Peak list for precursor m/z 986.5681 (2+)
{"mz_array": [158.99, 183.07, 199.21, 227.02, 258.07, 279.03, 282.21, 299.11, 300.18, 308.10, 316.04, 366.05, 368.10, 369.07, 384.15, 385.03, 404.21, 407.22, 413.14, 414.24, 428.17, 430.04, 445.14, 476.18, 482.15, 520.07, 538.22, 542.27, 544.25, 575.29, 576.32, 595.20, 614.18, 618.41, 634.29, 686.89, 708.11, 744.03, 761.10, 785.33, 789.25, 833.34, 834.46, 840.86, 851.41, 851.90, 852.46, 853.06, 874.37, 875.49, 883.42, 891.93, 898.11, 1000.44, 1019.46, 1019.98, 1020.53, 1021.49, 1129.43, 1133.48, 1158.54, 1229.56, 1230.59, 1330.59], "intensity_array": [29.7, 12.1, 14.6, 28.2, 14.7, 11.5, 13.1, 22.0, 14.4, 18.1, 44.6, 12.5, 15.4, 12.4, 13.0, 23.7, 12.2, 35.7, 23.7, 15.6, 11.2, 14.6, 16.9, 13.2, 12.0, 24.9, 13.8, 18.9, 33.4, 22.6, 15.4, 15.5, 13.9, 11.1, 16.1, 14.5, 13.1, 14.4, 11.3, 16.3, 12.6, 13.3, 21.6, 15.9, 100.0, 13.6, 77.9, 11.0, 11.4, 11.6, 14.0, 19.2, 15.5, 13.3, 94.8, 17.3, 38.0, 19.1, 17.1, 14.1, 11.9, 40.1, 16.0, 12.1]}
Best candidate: IIWESNPIPAPPIVINAK
Probability: 99%
Formula: C94H150N22O24; Precursor mass error: +1.2 ppm; Intensity explained: 32%; Bonds covered: 8 of 17; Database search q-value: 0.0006; Order taken from the database: S5-N6, P7-I8, P9-A10, P11-I13, I15-K18
Peak identities:
m/z 158.99: W immonium
m/z 227.02: b2
m/z 413.14: b3
m/z 428.17: y4-NH3
m/z 445.14: y4
m/z 542.27: b4
m/z 544.25: y5
m/z 833.34: y8-H2O
m/z 851.41: y8
m/z 1019.46: y10
m/z 1229.56: y12
m/z 1230.59: y12 isotope

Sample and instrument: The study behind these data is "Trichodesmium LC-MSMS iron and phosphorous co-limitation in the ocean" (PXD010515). Biological source: Trichodesmium erythraeum IMS101. The sample: strain: IMS101. Digestion: trypsin. Analysis was carried out on Orbitrap Fusion. Fragments were measured at unit resolution, so match them within 0.5 m/z.